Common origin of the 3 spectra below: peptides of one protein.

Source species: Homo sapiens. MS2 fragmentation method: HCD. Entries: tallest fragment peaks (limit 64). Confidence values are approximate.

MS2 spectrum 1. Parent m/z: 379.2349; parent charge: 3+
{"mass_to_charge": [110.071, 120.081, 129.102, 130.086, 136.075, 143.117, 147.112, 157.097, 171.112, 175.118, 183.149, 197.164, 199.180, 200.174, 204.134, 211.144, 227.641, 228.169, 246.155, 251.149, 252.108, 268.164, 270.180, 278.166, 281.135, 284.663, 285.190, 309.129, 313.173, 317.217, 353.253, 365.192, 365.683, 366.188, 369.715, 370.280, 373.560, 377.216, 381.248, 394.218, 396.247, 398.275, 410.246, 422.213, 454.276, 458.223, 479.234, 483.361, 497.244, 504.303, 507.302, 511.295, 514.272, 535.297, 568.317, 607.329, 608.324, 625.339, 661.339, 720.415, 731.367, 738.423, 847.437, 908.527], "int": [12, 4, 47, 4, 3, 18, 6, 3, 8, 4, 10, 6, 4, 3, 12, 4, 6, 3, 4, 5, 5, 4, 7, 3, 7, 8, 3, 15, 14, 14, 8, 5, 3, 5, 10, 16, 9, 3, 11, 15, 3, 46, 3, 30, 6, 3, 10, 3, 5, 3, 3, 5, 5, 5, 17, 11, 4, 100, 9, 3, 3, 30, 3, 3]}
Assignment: KVGIIGGGHLGK, probability 0.99
Assignments: imm. H = 110.071, y1-H2O = 129.102, y1-NH3 = 130.086, int(GI-CO) = 143.117, y1 = 147.112, int(VG) = 157.097, int(GI) = 171.112, a2 = 200.174, y2 = 204.134, b2-NH3 = 211.144, y4^2 = 227.641, b2 = 228.169, int(HL) = 251.149, int(GGH) = 252.108, b3-NH3 = 268.164, int(VGI) = 270.180, y6^2 = 284.663, b3 = 285.190, int(GGGH) = 309.129, y7^2 = 313.173, y3 = 317.217, int(GGHL) = 365.192, y8^2 = 369.715, a4 = 370.280, p-NH3^3 = 373.560, b4-NH3 = 381.248, b4 = 398.275, b9^2 = 410.246, y4 = 454.276, y11^2 = 504.303, y5 = 511.295, y6 = 568.317, y7 = 625.339, y8 = 738.423, y10 = 908.527

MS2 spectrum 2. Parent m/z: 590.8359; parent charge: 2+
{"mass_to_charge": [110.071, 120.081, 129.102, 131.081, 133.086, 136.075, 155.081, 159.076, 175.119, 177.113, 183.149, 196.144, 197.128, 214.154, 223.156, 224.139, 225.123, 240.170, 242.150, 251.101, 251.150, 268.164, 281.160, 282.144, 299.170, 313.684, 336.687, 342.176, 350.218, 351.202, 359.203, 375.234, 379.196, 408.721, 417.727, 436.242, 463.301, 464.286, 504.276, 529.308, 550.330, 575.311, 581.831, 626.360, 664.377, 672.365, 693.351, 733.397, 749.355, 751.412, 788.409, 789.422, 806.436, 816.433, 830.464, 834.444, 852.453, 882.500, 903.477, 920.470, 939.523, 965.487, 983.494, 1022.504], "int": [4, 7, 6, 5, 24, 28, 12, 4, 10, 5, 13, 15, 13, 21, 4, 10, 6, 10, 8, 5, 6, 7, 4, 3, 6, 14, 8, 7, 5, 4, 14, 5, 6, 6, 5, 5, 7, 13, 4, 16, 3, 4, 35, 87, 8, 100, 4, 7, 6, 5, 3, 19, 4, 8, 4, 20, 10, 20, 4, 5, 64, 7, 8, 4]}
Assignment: QLGPIPAESLR, probability 0.99
Assignments: int(GP) = 155.081, y1 = 175.119, a2 = 214.154, b2-H2O = 224.139, b2-NH3 = 225.123, b2 = 242.150, int(LGP) = 268.164, b3-H2O = 281.160, b3-NH3 = 282.144, b3 = 299.170, y6^2 = 336.687, y3 = 375.234, b4-NH3 = 379.196, y4 = 504.276, y5 = 575.311, p-H2O^2 = 581.831, y6 = 672.365, b8 = 806.436, y8 = 882.500, y9 = 939.523

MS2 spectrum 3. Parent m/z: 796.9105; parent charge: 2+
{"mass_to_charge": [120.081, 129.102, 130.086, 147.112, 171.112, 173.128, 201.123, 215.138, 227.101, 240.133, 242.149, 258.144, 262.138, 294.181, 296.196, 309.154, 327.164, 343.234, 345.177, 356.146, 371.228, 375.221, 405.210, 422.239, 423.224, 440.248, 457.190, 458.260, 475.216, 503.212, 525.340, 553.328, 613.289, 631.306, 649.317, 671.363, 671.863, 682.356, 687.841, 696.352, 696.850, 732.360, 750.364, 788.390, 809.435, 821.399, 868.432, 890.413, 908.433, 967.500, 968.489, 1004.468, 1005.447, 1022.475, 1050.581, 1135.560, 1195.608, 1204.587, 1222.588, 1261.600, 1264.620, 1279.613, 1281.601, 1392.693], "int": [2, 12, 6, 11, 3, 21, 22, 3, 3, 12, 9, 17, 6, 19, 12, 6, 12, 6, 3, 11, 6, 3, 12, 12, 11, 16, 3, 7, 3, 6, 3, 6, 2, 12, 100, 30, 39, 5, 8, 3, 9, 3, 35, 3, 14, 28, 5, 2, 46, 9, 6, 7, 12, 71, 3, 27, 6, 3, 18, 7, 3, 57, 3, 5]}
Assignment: LSIGSLNSATPEEFK, probability 0.99
Assignments: imm. F = 120.081, y1-H2O = 129.102, y1-NH3 = 130.086, y1 = 147.112, int(IG) = 171.112, a2 = 173.128, b2 = 201.123, int(PE) = 227.101, int(SIG-H2O) = 240.133, int(SIG) = 258.144, y2 = 294.181, b3-H2O = 296.196, a4 = 343.234, int(SIGS) = 345.177, int(PEE) = 356.146, b4 = 371.228, y3-H2O = 405.210, y3 = 423.224, b5-H2O = 440.248, int(TPEE) = 457.190, b5 = 458.260, int(PEEF) = 503.212, b6-H2O = 553.328, y5-H2O = 631.306, y5 = 649.317, y13-H2O^2 = 687.841, y13^2 = 696.850, y6-H2O = 732.360, y6 = 750.364, p-NH3^2 = 788.390, y7 = 821.399, y8 = 908.433, y9-H2O = 1004.468, y9-NH3 = 1005.447, y9 = 1022.475, y10 = 1135.560, y11-H2O = 1204.587, y11 = 1222.588, y12-H2O = 1261.600, y12 = 1279.613, y13 = 1392.693

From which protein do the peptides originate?
NADP-dependent oxidoreductase domain-containing protein 1 (NOXRED1, Q6NXP6).

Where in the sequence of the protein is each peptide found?
LSIGSLNSATPEEFK (64-78), KVGIIGGGHLGK (78-89), QLGPIPAESLR (97-107).

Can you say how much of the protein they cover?
Sequence coverage: 37/359 residues, 10%.